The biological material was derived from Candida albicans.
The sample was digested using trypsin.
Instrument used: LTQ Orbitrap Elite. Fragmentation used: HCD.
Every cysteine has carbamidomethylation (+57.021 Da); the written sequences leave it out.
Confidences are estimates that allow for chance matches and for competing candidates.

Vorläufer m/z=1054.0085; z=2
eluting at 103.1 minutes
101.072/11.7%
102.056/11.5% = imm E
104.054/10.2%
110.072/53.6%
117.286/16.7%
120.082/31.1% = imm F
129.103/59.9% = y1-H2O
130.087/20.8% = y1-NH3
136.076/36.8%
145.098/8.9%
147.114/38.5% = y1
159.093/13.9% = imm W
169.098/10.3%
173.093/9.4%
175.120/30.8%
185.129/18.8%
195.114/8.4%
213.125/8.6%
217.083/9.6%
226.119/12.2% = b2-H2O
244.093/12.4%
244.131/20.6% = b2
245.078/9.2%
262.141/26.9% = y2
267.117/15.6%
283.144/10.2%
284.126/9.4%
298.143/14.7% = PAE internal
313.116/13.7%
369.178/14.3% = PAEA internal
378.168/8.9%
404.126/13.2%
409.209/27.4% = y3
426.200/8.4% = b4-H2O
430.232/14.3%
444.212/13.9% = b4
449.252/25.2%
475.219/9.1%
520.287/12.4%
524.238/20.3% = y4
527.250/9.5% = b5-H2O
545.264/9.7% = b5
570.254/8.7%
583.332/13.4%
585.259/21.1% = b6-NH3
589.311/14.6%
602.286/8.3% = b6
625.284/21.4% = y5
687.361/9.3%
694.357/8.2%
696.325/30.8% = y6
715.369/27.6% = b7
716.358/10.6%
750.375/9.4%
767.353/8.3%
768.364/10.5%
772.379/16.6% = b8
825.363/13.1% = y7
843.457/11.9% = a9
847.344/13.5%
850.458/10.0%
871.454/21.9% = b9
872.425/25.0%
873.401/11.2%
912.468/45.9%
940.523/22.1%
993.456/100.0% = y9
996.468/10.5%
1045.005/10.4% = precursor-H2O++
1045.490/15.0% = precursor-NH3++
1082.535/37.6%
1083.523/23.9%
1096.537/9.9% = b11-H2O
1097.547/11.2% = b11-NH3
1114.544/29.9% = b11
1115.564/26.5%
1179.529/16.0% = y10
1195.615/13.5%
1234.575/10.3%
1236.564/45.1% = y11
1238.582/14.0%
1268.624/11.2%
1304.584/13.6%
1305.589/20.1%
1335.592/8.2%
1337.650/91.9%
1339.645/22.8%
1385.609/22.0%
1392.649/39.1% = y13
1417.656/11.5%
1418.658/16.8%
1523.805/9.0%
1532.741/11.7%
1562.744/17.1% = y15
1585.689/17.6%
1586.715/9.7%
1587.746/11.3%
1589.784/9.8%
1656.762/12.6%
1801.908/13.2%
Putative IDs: {"KDEATGLGVGWPAEATDFDK": "99%"}
Modifications: none
Molecular formula: C93H139N23O33
Theoretical neutral mass: 2105.9906 Da
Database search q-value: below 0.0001
Source protein: Adenosine 5'-monophosphoramidase HNT1 (HNT1, Q59WG0)
Organism: Candida albicans